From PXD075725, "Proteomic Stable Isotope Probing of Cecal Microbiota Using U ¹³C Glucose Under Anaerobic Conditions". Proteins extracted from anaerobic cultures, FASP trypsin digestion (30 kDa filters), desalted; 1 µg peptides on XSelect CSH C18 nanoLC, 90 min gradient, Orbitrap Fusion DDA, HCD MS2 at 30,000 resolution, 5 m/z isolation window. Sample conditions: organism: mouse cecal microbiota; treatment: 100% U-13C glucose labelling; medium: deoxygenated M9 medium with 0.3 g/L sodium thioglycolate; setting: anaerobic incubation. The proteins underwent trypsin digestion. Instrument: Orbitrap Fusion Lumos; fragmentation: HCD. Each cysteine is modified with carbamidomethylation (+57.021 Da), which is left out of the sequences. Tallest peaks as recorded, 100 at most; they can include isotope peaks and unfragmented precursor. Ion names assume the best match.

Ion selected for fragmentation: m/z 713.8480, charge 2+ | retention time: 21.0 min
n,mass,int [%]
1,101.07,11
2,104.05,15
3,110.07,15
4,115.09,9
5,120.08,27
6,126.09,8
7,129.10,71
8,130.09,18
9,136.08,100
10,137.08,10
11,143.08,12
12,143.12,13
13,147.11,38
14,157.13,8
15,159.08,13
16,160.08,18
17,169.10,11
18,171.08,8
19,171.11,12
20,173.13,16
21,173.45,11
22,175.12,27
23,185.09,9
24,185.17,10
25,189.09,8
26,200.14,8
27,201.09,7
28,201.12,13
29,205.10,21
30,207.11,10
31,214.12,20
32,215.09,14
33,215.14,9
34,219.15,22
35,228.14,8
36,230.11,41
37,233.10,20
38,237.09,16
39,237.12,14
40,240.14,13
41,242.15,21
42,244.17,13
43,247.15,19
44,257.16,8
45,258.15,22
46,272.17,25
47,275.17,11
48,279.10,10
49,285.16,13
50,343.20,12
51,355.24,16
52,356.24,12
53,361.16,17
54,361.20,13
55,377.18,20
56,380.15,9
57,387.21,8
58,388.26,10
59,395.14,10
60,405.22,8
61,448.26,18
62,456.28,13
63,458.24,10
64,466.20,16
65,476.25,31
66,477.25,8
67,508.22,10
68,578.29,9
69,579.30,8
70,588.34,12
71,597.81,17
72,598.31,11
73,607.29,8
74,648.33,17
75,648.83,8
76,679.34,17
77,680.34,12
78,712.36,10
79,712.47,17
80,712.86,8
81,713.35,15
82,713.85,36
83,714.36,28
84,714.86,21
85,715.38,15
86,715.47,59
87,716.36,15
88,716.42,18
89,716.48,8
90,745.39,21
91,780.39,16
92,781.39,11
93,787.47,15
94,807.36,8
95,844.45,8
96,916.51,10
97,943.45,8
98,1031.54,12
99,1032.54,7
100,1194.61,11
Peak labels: 147.11 = y1, 275.17 = y2, 388.26 = y3, 588.34 = y5, 787.47 = y7, 916.51 = y8, 1031.54 = y9, 1194.61 = y10, 597.81 = y10^2, 648.33 = y11^2, 233.10 = b2, 129.10 = y1-18, 130.09 = y1-17, 257.16 = y2-18, 258.15 = y2-17, 215.09 = b2-18, 205.10 = a2, 713.85 = precursor^2, 380.15 = int(TYD), 101.07 = Q immonium, 104.05 = M immonium, 136.08 = Y immonium, 137.08 = Y immonium isotope, 598.31 = y10^2 isotope, 648.83 = y11^2 isotope, 714.36 = precursor^2 isotope, 714.86 = precursor^2 2nd isotope, 1032.54 = y9 isotope
Best match: MTYDEAKAEIQK 99%
Molecular formula: C61H99N15O22S; Precursor error: +0.3 ppm; Bonds covered: 9 of 11; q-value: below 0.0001